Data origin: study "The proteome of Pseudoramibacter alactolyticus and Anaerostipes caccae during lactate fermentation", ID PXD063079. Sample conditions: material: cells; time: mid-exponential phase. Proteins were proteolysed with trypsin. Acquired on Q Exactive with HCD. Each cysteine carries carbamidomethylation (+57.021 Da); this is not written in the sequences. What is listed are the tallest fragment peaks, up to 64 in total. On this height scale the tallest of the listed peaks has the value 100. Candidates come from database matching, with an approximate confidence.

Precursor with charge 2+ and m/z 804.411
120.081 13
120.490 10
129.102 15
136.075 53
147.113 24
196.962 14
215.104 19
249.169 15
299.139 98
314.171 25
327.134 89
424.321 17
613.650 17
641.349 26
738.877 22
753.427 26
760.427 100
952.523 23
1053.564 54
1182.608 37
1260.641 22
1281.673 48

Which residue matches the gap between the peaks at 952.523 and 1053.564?
Measured gap 101.041 versus residue mass 101.048: a match to threonine (T).

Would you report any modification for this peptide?
None to report.

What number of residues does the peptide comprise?
Its length is 13 residues.

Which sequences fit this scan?
YYVETAQNHLIEK - 99%

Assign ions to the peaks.
y1-H2O 129.102 | Imm-Y 136.075 | y1 147.113 | a2 299.139 | b2 327.134 | y11++ 641.349 | y6 753.427 | y8 952.523 | y9 1053.564 | y10 1182.608 | y11 1281.673

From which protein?
Bacterial transferase hexapeptide repeat protein (ANACAC_00069, B0M942, Anaerostipes caccae), residues 146 to 158.

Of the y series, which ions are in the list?
y1, y6, y8, y9, y10 and y11.

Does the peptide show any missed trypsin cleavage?
Zero missed sites.

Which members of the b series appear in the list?
b2.